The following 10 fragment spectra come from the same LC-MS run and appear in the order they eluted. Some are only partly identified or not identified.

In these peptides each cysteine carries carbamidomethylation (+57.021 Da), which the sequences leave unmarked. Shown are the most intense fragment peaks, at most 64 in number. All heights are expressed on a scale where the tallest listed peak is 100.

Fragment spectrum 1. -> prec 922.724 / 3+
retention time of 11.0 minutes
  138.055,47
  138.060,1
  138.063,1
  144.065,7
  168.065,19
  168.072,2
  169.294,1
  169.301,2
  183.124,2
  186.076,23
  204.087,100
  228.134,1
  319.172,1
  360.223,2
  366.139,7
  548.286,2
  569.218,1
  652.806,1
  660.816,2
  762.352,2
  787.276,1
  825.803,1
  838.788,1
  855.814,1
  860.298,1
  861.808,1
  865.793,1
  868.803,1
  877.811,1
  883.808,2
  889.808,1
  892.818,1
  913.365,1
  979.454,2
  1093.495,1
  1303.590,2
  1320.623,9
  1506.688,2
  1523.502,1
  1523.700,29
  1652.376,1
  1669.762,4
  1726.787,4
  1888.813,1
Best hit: not identified

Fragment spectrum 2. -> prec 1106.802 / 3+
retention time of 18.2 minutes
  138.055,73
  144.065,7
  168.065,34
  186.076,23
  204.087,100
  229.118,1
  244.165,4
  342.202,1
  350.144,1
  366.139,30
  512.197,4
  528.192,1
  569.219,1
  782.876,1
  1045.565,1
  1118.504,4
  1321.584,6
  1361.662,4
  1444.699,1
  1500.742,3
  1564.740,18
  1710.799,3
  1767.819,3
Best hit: VELVAM(ox)NETDPK carrying about 1956 Da of N-glycan of unsettled composition, taking the precursor as the M+1 isotope peak
Certainty: 0.90
Peaks accounted for:
oxonium HexNAc	204.09
oxonium HexNAc fragment	138.06
oxonium HexNAc-2H2O	168.07
oxonium HexHexNAc	366.14
oxonium HexNAc-H2O	186.08
Y1	1564.74
oxonium HexNAc fragment	144.07
y2	244.17
Y0	1361.66
b10	1118.50
oxonium HexHexNAcFuc	512.20
Y1+Fuc	1710.80
Y2	1767.82
b3	342.20
oxonium Hex2HexNAc	528.19
b2	229.12
Y1²⁺	782.88

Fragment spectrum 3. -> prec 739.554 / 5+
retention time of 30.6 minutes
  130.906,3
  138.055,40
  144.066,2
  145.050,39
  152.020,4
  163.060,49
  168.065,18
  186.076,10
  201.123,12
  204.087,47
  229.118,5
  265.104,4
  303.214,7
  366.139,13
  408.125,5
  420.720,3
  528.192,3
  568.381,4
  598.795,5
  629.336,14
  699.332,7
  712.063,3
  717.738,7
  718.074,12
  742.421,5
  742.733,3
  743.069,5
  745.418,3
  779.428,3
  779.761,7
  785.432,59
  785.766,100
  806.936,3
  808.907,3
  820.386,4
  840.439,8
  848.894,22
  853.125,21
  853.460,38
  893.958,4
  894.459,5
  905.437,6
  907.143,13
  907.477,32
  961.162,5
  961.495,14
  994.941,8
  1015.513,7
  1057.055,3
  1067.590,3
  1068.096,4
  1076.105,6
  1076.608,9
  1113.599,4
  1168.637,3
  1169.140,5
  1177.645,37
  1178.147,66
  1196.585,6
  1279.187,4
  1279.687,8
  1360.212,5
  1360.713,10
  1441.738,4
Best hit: KLVQVGIYN(HexNAc2Hex7)GTHVIPNDRK as its M+2 isotope
Certainty: 0.90
Peaks accounted for:
Y1³⁺ M+1	785.77
Y1²⁺ M+1	1178.15
Y1³⁺	785.43
oxonium HexNAc	204.09
oxonium HexNAc fragment	138.06
Y2³⁺ M+1	853.46
Y1²⁺	1177.65
Y3³⁺ M+1	907.48
Y2³⁺	853.13
oxonium HexNAc-2H2O	168.07
Y4³⁺ M+1	961.50
y5	629.34
oxonium HexHexNAc	366.14
Y3³⁺	907.14
Y0³⁺ M+1	718.07
Y3²⁺ M+1	1360.71
oxonium HexNAc-H2O	186.08
Y0²⁺ M+1	1076.61
Y2²⁺ M+1	1279.69
Y0³⁺	717.74
y2	303.21
Y0²⁺	1076.11
y6	742.42
Y3²⁺	1360.21
Y4³⁺	961.16
Y2²⁺	1279.19
b5	568.38
oxonium Hex2HexNAc	528.19
oxonium HexNAc fragment	144.07

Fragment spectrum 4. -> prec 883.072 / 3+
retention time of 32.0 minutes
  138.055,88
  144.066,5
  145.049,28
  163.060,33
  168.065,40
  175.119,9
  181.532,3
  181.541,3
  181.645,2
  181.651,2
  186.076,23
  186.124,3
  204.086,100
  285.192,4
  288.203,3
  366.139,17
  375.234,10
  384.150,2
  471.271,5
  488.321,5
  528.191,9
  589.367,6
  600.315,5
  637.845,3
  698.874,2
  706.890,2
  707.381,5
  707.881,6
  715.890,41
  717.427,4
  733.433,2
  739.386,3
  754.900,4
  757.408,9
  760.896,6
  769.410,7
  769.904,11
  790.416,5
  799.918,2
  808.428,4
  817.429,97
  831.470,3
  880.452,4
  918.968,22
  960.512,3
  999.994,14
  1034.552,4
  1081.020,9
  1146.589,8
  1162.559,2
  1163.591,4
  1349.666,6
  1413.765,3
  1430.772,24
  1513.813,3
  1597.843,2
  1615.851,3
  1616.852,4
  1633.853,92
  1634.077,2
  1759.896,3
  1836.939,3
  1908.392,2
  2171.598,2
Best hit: VGKWEN(HexNAc2Hex5)QTLSLR
Certainty: 0.90
Peaks accounted for:
oxonium HexNAc	204.09
Y1²⁺	817.43
Y1	1633.85
oxonium HexNAc fragment	138.06
Y0²⁺	715.89
oxonium HexNAc-2H2O	168.07
Y0	1430.77
oxonium HexNAc-H2O	186.08
Y2²⁺	918.97
oxonium HexHexNAc	366.14
Y3²⁺	999.99
y3	375.23
Y4²⁺	1081.02
y1	175.12
oxonium Hex2HexNAc	528.19
y9	1146.59
y5	589.37
oxonium HexNAc fragment	144.07
b4	471.27
y4	488.32
b5	600.32
y6	717.43
b3	285.19
GK internal	186.12
y10²⁺	637.85
y8	960.51
y2	288.20
Y2	1836.94
y7	831.47

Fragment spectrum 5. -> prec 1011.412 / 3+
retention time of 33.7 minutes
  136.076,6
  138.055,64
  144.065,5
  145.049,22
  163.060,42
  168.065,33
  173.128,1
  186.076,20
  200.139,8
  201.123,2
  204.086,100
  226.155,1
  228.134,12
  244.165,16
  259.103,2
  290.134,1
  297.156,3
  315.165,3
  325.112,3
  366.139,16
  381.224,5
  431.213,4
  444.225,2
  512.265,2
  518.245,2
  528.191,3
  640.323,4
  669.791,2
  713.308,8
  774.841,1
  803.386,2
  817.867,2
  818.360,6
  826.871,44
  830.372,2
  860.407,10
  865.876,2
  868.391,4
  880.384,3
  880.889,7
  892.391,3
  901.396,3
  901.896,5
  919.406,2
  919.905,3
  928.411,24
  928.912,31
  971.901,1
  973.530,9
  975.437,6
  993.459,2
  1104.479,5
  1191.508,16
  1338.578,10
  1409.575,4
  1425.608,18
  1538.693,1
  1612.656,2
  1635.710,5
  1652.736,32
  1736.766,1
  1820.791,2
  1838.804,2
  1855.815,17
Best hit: N(HexNAc2Hex6)LSFSEDGYQMHPK as its M+1 isotope
Certainty: 0.90
Peaks accounted for:
oxonium HexNAc	204.09
oxonium HexNAc fragment	138.06
Y0²⁺	826.87
oxonium HexNAc-2H2O	168.07
Y0	1652.74
Y1²⁺ M+1	928.91
Y1²⁺	928.41
oxonium HexNAc-H2O	186.08
y12	1425.61
Y1	1855.82
oxonium HexHexNAc	366.14
y10	1191.51
y2	244.17
b2	228.13
y11	1338.58
y7	860.41
a2	200.14
y12²⁺	713.31
y8	975.44
imm. Y	136.08
y3	381.22
y9	1104.48
oxonium HexNAc fragment	144.07
b12	1409.58
y5	640.32
b3-H2O	297.16
b3	315.17
oxonium Hex2HexNAc	528.19
b4-H2O	444.23
y4	512.27
y11²⁺	669.79
y6	803.39
LS internal	201.12
y13	1538.69
y2-H2O	226.16
LS-CO internal	173.13

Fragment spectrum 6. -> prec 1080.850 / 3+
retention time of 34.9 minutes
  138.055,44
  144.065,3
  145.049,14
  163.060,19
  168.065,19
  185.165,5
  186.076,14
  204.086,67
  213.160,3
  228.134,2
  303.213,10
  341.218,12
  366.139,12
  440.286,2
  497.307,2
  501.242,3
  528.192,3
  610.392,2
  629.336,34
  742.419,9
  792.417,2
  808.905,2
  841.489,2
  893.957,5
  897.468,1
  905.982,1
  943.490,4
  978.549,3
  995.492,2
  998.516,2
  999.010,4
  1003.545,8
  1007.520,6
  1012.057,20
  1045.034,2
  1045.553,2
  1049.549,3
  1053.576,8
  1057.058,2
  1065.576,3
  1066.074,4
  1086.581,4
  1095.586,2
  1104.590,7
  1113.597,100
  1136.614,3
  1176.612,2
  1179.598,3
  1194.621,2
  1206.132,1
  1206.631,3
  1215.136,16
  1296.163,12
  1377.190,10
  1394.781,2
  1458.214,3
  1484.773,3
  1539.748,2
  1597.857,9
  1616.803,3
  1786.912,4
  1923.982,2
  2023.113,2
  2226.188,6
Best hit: LVQVGIYN(HexNAc2Hex5)GTHVIPNDRK as its M+1 isotope
Certainty: 0.90
Peaks accounted for:
Y1²⁺	1113.60
oxonium HexNAc	204.09
oxonium HexNAc fragment	138.06
y5	629.34
Y0²⁺	1012.06
oxonium HexNAc-2H2O	168.07
Y2²⁺	1215.14
oxonium HexNAc-H2O	186.08
Y3²⁺	1296.16
oxonium HexHexNAc	366.14
b3	341.22
Y4²⁺	1377.19
y2	303.21
y6	742.42
Y1	2226.19
a2	185.17
oxonium HexNAc fragment	144.07
oxonium Hex2HexNAc	528.19
Y5²⁺	1458.21
y10	1136.61
b2	213.16
y8	978.55
y7	841.49
b5	497.31
b13	1394.78
b4	440.29
Y0	2023.11
VQ internal	228.13
b6	610.39
y14²⁺	792.42
y16²⁺	905.98
y16-NH3²⁺	897.47

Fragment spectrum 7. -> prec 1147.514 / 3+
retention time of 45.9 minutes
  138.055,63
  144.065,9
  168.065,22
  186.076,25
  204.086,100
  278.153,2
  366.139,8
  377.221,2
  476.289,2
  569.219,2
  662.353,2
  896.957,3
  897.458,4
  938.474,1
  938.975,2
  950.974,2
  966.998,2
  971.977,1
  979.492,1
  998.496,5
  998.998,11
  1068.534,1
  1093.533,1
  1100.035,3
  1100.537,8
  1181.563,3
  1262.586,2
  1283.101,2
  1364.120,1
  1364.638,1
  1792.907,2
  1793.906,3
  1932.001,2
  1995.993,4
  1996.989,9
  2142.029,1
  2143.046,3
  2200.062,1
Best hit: KIN(HexNAc5Hex3Fuc1)GTWNGM(ox)IGEVVMK
Certainty: 0.90
Peaks accounted for:
oxonium HexNAc	204.09
oxonium HexNAc fragment	138.06
oxonium HexNAc-H2O	186.08
oxonium HexNAc-2H2O	168.07
Y1²⁺ M+1	999.00
oxonium HexNAc fragment	144.07
Y1 M+1	1996.99
oxonium HexHexNAc	366.14
Y1²⁺	998.50
Y1	1995.99
Y0²⁺ M+1	897.46
Y0 M+1	1793.91
Y2²⁺	1100.04
Y1+Fuc M+1	2143.05
Y0²⁺	896.96
y2	278.15
Y0	1792.91
y11-NH3	1262.59
y3	377.22
y6	662.35
y4	476.29
y10	1093.53
Y1+Fuc	2142.03
y9	979.49

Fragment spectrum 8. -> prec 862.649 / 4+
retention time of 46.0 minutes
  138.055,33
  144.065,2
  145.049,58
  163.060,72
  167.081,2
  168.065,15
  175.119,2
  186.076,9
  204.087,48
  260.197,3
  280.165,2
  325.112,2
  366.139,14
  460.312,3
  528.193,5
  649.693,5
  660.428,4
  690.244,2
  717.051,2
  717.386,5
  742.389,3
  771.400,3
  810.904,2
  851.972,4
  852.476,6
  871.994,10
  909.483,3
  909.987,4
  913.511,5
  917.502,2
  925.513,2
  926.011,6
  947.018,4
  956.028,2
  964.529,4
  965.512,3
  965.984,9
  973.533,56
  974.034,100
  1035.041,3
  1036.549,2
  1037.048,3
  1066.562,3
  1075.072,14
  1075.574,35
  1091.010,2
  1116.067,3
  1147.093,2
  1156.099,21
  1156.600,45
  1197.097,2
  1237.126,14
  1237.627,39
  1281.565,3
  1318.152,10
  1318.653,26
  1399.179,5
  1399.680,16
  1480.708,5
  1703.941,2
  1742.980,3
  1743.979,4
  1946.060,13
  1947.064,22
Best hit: KDSPWKQN(HexNAc2Hex8)VSLSILK as its M+2 isotope
Certainty: 0.90
Peaks accounted for:
Y1²⁺ M+1	974.03
Y1²⁺	973.53
oxonium HexNAc	204.09
Y3²⁺ M+1	1156.60
Y4²⁺ M+1	1237.63
Y2²⁺ M+1	1075.57
oxonium HexNAc fragment	138.06
Y5²⁺ M+1	1318.65
Y1 M+1	1947.06
Y3²⁺	1156.10
oxonium HexNAc-2H2O	168.07
Y4²⁺	1237.13
Y2²⁺	1075.07
oxonium HexHexNAc	366.14
Y1	1946.06
Y0²⁺	871.99
Y5²⁺	1318.15
oxonium HexNAc-H2O	186.08
Y2³⁺ M+1	717.39
oxonium Hex2HexNAc	528.19
y6	660.43
Y0 M+1	1743.98
Y0	1742.98
y2	260.20
y4	460.31
b6	742.39
oxonium HexNAc fragment	144.07
Y2³⁺	717.05

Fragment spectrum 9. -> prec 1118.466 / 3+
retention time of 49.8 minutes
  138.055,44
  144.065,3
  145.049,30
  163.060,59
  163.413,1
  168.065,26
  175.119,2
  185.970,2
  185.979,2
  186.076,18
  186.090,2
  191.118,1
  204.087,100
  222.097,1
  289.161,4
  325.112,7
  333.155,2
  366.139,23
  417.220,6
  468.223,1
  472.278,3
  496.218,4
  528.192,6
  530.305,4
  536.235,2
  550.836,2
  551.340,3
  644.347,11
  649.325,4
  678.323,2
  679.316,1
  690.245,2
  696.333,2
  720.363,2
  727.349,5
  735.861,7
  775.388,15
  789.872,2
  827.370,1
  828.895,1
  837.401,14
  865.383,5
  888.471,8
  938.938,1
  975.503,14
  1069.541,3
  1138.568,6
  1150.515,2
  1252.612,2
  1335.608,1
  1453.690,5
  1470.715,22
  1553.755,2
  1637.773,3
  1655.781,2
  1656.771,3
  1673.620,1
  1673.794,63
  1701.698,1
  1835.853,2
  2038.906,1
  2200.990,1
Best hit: FANYSIMNLQNR with an N-glycan of about 1882 Da, composition not settled, taking the precursor as the M+1 isotope peak
Certainty: 0.90
Peaks accounted for:
oxonium HexNAc	204.09
Y1	1673.79
oxonium HexNAc fragment	138.06
oxonium HexNAc-2H2O	168.07
oxonium HexHexNAc	366.14
Y0	1470.72
oxonium HexNAc-H2O	186.08
y6	775.39
Y1²⁺	837.40
y8	975.50
y5	644.35
y7	888.47
Y0²⁺	735.86
y3	417.22
y9	1138.57
oxonium Hex2HexNAc	528.19
b4	496.22
y2	289.16
y4	530.31
oxonium HexNAc fragment	144.07
b3	333.16
b6-H2O	678.32
y10	1252.61
b6	696.33
y1	175.12
Y2²⁺	938.94
a4	468.22
b7	827.37
a2	191.12
Y4	2200.99

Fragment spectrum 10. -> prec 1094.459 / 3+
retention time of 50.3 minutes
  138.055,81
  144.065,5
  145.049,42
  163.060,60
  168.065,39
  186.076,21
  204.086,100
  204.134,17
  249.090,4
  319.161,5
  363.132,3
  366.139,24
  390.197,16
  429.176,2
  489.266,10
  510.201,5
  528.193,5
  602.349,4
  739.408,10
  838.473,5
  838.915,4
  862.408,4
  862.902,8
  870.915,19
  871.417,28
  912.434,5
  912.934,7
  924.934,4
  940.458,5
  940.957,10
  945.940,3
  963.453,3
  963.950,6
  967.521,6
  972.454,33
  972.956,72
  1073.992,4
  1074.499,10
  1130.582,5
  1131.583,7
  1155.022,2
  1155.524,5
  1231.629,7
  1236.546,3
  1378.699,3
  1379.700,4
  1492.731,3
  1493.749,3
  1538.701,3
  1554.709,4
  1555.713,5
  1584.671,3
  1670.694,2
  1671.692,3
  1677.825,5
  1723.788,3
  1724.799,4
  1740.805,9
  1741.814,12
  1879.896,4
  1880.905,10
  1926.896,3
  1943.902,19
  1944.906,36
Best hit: TM(ox)N(HexNAc2Hex7)FTYEVHLVADGK
Certainty: 0.90
Peaks accounted for:
oxonium HexNAc	204.09
oxonium HexNAc fragment	138.06
Y1²⁺ M+1	972.96
oxonium HexNAc-2H2O	168.07
Y1 M+1	1944.91
Y1²⁺	972.45
Y0²⁺ M+1	871.42
oxonium HexHexNAc	366.14
oxonium HexNAc-H2O	186.08
Y1	1943.90
Y0²⁺	870.92
y2	204.13
y4	390.20
y7	739.41
y5	489.27
y11	1231.63
y10 M+1	1131.58
y9	967.52
y3	319.16
y10	1130.58
oxonium Hex2HexNAc	528.19
b4	510.20
oxonium HexNAc fragment	144.07
y8	838.47
Y3²⁺ M+1	1155.52
y6	602.35
b2	249.09
y12 M+1	1379.70
Y2²⁺	1073.99
y12	1378.70
b3	363.13
y13	1492.73
Y3²⁺	1155.02

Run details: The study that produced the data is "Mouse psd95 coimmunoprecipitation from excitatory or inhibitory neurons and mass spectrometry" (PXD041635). Source organism: Mus musculus. GFP nanobody immunoisolation; DTT reduction, IAA alkylation, TCA/acetone precipitation, trypsin/LysC digestion, HLB desalting; 20% of peptides analysed by nano-LC-MS/MS on a Q Exactive Plus with an 85 min gradient. Sample conditions: genotype: PSD95-GFP knock-in, Cre in CaMKII excitatory neurons; neuron type: excitatory; extract: GFP nanobody pull-down of PSD95 complexes. The digesting enzyme was trypsin. Tandem mass spectra were obtained by HCD.